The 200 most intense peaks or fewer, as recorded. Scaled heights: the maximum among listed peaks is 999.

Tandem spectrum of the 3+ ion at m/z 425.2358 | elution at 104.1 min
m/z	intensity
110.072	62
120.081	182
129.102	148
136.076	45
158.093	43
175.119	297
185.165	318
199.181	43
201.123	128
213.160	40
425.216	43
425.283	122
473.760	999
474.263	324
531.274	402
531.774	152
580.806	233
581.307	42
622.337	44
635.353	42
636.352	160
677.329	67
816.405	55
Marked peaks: 175.12 = y1 +R; 677.33 = y5; 473.76 = y7++ +IR; 531.27 = y8++ +D; 580.81 = y9++ +V; 213.16 = b2 +IV; 158.09 = y1-NH3; 816.41 = y6-NH3; 185.17 = a2; 474.26 = y7++ iso1; 531.77 = y8++ iso1; 581.31 = y9++ iso1
Putative peptide: IVDIREEIMR - 0.99
Theoretical neutral mass: 1272.6860 Da
Matched intensity: 74%
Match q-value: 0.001
Observed mass: 1272.686 Da
Order not fixed by the main ion series: I4-R5, E6-M9

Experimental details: Cleaved with trypsin. Spectra from Q Exactive.